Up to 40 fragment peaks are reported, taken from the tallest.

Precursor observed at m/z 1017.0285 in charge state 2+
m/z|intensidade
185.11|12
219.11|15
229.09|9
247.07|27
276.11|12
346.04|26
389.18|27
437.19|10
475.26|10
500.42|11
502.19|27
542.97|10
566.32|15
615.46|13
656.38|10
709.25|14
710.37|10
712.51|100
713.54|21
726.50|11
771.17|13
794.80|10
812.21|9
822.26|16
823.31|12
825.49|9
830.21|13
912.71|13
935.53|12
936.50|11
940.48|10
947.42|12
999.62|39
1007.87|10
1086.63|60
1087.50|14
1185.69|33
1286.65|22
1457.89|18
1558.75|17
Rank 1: DMVETGNTVSSSIPLLLEK
Certainty: toss-up
Also possible: DMVETGNTVSSSIPLLIEK, toss-up
These differ only by I and L, which have the same mass.
Observed mass: 2032.042 Da
Fragment matches, taking the likeliest candidate: a2 at 219.11 | b2-H2O at 229.09 | b2 at 247.07 | y2 at 276.11 | b3 at 346.04 | y3 at 389.18 | b4 at 475.26 | y9²⁺ at 500.42 | y4 at 502.19 | y5 at 615.46 | y6 at 712.51 | y6 isotope at 713.54 | y15-H2O²⁺ at 771.17 | y7 at 825.49 | b8-H2O at 830.21 | y8 at 912.71 | b9 at 947.42 | y9 at 999.62 | precursor-H2O²⁺ at 1007.87 | y10 at 1086.63 | y10 isotope at 1087.50 | y11 at 1185.69 | y12 at 1286.65 | y14 at 1457.89 | y15 at 1558.75

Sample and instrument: The digest was prepared with trypsin. Acquired on Orbitrap Fusion with HCD. Fragments were measured at unit resolution, so match them within 0.5 m/z.